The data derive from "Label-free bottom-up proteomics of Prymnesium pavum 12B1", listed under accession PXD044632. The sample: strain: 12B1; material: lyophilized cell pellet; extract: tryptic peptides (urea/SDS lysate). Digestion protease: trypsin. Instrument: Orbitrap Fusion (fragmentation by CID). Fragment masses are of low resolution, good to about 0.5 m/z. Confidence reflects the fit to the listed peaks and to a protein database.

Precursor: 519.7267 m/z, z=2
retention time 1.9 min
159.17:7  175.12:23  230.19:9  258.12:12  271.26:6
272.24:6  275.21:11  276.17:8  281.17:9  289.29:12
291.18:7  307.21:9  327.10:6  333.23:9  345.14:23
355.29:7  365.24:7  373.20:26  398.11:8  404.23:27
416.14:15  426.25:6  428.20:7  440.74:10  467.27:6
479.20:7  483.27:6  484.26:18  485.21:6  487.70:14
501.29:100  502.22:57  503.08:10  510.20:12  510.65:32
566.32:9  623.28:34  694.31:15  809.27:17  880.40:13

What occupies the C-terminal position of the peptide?
The residue is lysine (K).

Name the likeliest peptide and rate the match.
SAADAGSC[+57.0215]TAK - secure

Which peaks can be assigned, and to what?
b2 (159.17) | b3 (230.19) | b4-H2O (327.10) | b4 (345.14) | b5-H2O (398.11) | b5 (416.14) | y9^2 (440.74) | y10-H2O^2 (467.27) | y4 (479.20) | parent-H2O^2 (510.65) | y5 (566.32) | y6 (623.28) | y7 (694.31) | y8 (809.27) | y9 (880.40)